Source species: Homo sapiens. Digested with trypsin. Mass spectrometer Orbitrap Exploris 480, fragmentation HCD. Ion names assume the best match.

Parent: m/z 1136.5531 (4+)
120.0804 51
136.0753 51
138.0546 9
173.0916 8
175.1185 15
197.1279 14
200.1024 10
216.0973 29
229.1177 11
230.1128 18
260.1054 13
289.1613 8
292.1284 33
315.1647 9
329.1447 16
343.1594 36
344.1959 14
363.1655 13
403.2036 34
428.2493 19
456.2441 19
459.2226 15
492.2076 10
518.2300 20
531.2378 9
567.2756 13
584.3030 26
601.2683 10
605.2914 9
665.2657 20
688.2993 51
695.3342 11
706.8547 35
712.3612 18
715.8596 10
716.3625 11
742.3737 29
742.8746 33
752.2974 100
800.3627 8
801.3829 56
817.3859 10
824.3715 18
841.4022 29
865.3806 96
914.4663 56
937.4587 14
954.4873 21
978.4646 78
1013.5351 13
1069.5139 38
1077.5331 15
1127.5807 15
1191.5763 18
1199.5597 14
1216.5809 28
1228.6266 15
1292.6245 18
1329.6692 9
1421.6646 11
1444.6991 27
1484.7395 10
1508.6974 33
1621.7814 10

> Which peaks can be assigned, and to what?
175.1185 y1 | 289.1613 y2 | 403.2036 y3 | 518.2300 y4 | 665.2657 y5 | 752.2974 y6 | 865.3806 y7 | 978.4646 y8 | 1077.5331 y9 | 1191.5763 y10 | 1292.6245 y11 | 1421.6646 y12 | 1508.6974 y13 | 1621.7814 y14 | 229.1177 b2 | 343.1594 b3 | 456.2441 b4 | 584.3030 b5 | 712.3612 b6 | 841.4022 b7 | 954.4873 b8 | 1069.5139 b9 | 1216.5809 b10 | 1329.6692 b11 | 601.2683 y5-64 | 688.2993 y6-64 | 801.3829 y7-64 | 914.4663 y8-64 | 1013.5351 y9-64 | 1127.5807 y10-64 | 1228.6266 y11-64 | 1444.6991 y13-64 | 567.2756 b5-17 | 695.3342 b6-17 | 824.3715 b7-17 | 937.4587 b8-17 | 1199.5597 b10-17 | 315.1647 a3 | 428.2493 a4 | 173.0916 internal-TA | 200.1024 internal-QA | 216.0973 internal-SQ | 230.1128 internal-QT | 260.1054 internal-QM | 292.1284 internal-YQ | 329.1447 internal-QAE | 363.1655 internal-YQA | 492.2076 internal-YQAE | 120.0804 Imm-F | 136.0753 Imm-Y

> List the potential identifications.
LDNLQQEIDFLTALYQAELSQMQTQISETNVILSM(ox)DNNR (prob. 0.99)